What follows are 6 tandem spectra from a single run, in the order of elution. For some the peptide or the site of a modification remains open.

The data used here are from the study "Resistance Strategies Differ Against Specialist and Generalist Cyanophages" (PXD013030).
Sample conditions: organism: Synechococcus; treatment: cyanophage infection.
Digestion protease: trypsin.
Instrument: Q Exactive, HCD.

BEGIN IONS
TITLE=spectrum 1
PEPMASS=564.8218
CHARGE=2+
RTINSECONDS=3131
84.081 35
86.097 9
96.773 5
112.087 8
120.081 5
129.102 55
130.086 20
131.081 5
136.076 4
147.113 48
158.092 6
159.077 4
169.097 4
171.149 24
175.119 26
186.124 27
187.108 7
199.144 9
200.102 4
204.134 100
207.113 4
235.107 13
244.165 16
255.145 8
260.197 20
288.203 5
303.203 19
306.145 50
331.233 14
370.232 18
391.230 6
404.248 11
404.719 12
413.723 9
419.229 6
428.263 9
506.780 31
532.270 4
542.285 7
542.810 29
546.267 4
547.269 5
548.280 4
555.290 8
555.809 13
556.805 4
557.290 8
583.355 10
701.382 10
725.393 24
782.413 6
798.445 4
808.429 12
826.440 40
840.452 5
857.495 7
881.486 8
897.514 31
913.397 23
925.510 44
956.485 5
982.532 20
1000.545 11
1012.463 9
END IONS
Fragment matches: 84.081 = imm(K-17), 86.097 = imm(L/I), 112.087 = imm(R-17), 129.102 = y1-18, 130.086 = y1-17, 131.081 = a1, 147.113 = y1, 159.077 = b1, 169.097 = PA internal, 186.124 = y2-18, 187.108 = y2-17, 204.134 = y2, 244.165 = a2, 303.203 = y3, 404.248 = y4, 404.719 = b7-18^2, 413.723 = b7^2, 428.263 = b3, 701.382 = y7, 725.393 = b6, 798.445 = a7, 808.429 = b7-18, 826.440 = b7, 840.452 = y8-17, 897.514 = a8, 925.510 = b8, 982.532 = b9
Top candidate: (cam)-TIRPAETVGK
Confidence: fairly high, 85%

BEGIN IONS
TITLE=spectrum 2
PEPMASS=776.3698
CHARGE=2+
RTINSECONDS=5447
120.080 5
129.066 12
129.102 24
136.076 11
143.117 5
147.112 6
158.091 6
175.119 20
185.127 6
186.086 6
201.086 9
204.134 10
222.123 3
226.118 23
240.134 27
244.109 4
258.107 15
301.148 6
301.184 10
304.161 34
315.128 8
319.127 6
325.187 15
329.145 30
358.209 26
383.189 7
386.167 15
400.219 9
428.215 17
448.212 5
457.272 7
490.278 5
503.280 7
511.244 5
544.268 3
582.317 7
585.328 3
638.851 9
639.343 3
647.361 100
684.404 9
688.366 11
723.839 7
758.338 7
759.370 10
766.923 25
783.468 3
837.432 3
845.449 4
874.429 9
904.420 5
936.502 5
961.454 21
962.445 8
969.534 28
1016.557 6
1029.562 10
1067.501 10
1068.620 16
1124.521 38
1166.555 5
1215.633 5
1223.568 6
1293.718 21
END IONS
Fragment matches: 129.066 = b2, 129.102 = y1-18, 136.076 = imm(Y), 147.112 = y1, 258.107 = b3, 301.148 = a4, 329.145 = b4, 386.167 = QAE(cam) internal, 400.219 = a5, 428.215 = b5, 503.280 = y4, 688.366 = y6, 874.429 = y8, 961.454 = y9, 1124.521 = y10, 1223.568 = y11
Top candidate: GAEAVYSDAGQAE(cam)VK
Confidence: medium, 70%

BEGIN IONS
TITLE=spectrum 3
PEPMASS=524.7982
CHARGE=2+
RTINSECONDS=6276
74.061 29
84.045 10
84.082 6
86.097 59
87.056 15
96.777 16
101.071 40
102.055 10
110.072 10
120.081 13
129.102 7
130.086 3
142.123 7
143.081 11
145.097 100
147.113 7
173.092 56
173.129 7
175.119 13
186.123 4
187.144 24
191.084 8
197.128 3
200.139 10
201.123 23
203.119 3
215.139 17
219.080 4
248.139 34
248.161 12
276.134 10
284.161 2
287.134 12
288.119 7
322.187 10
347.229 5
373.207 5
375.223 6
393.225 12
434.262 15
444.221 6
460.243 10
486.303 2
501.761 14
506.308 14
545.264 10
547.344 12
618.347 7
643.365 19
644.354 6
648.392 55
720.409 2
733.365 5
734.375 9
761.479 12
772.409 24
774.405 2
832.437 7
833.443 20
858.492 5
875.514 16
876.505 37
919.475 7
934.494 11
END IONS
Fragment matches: 74.061 = a1, 84.082 = imm(K-17), 86.097 = imm(L/I), 129.102 = y1-18, 130.086 = y1-17, 145.097 = a2, 147.113 = y1, 173.092 = b2, 173.129 = LS-28 internal, 187.144 = IT-28 internal, 197.128 = IT-18 internal, 201.123 = LS internal, 215.139 = IT internal, 248.161 = y2, 288.119 = b3, 347.229 = y3, 434.262 = y4, 547.344 = y5, 648.392 = y6, 761.479 = y7, 858.492 = y8-18, 876.505 = y8
Top candidate: TAN(deam)ITLSVTK
Confidence: high, 99%

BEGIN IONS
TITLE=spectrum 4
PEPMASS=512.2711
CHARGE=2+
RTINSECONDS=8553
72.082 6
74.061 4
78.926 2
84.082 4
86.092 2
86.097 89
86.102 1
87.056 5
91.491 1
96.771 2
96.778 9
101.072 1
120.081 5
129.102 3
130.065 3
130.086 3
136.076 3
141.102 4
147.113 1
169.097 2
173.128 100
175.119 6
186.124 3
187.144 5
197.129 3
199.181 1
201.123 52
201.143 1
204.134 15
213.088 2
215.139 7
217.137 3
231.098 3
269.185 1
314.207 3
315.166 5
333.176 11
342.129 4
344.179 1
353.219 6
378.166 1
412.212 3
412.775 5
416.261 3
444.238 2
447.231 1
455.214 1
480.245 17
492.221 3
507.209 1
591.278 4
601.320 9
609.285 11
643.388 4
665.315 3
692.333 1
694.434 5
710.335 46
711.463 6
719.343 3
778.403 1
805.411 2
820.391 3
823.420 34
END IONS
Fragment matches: 74.061 = imm(T), 84.082 = imm(K-17), 86.097 = imm(L/I), 120.081 = imm(F), 129.102 = y1-18, 130.086 = y1-17, 147.113 = y1, 173.128 = a2, 187.144 = IT-28 internal, 197.129 = IT-18 internal, 201.123 = b2, 213.088 = TE-18 internal, 215.139 = IT internal, 231.098 = TE internal, 314.207 = b3, 315.166 = y2-18, 333.176 = y2, 344.179 = ITE internal, 378.166 = TEF internal, 412.212 = y6^2, 480.245 = y3, 591.278 = y4-18, 609.285 = y4, 710.335 = y5, 805.411 = y6-18, 823.420 = y6
Top candidate: SLITEFE(cam)K
Confidence: medium, 65%
Next best: SLITEFEK(cam), very low, 10%

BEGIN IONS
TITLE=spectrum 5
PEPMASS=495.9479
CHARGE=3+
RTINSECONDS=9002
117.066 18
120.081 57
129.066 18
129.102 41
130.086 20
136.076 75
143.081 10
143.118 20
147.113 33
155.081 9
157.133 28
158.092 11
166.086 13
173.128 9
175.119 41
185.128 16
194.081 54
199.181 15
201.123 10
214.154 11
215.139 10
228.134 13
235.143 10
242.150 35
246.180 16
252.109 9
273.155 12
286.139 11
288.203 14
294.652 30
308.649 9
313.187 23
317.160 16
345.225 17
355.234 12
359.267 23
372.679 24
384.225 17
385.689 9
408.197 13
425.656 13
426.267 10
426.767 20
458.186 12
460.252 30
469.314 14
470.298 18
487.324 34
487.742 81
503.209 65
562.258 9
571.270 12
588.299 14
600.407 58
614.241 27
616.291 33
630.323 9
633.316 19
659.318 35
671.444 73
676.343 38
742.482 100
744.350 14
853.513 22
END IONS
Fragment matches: 117.066 = a1, 129.102 = y1-18, 130.086 = y1-17, 147.113 = y1, 246.180 = y2, 252.109 = b4^2, 273.155 = b2, 308.649 = b5^2, 313.187 = LQA internal, 355.234 = IQL internal, 359.267 = y3, 372.679 = b6^2, 384.225 = LQAA internal, 408.197 = b7^2, 469.314 = y4-18, 470.298 = y4-17, 487.324 = y4, 503.209 = b4, 588.299 = a5, 600.407 = y5, 616.291 = b5, 671.444 = y6, 742.482 = y7, 744.350 = b6, 853.513 = y8-17
Top candidate: (cam)-SKDDLQAAIQLVK
Confidence: low, 40%
Next best: SK(cam)DDLQAAIQLVK, very low, 30%

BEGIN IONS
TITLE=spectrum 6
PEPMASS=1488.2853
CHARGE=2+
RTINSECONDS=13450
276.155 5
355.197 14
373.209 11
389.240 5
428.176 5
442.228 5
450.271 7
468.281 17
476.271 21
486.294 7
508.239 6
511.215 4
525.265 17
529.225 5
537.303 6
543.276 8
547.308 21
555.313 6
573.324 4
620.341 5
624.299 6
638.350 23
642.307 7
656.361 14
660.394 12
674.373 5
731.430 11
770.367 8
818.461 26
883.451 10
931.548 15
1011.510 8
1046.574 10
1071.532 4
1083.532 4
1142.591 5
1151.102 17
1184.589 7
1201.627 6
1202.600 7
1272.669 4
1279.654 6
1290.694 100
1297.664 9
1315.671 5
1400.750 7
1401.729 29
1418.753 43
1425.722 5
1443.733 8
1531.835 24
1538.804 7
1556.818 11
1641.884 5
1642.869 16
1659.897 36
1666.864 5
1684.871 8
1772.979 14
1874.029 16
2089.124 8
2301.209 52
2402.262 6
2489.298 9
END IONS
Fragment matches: 276.155 = y2, 355.197 = b4-18, 373.209 = b4, 389.240 = y3, 428.176 = PDSQ internal, 468.281 = b5-18, 476.271 = y4, 486.294 = b5, 529.225 = PDSQT internal, 547.308 = y5, 555.313 = b6-18, 573.324 = b6, 642.307 = PDSQTI internal, 656.361 = b7-18, 660.394 = y6, 674.373 = b7, 731.430 = y7, 818.461 = y8, 931.548 = y9, 1046.574 = y10, 1083.532 = b11-18, 1142.591 = y21-17^2, 1151.102 = y21^2, 1184.589 = b12-18, 1201.627 = y22^2, 1202.600 = b12, 1290.694 = y12, 1297.664 = b13-18, 1315.671 = b13, 1400.750 = y13-18, 1401.729 = y13-17, 1418.753 = y13, 1425.722 = b14-18, 1443.733 = b14, 1531.835 = y14, 1538.804 = b15-18, 1556.818 = b15, 1641.884 = y15-18, 1642.869 = y15-17, 1659.897 = y15, 1666.864 = b16-18, 1684.871 = b16, 1772.979 = y16, 1874.029 = y17, 2089.124 = y19, 2301.209 = y21, 2402.262 = y22, 2489.298 = y23
Top candidate: SLATLSTPDSQTIQIQPFDISALASIEK as its M+1 isotope
Confidence: high, 99%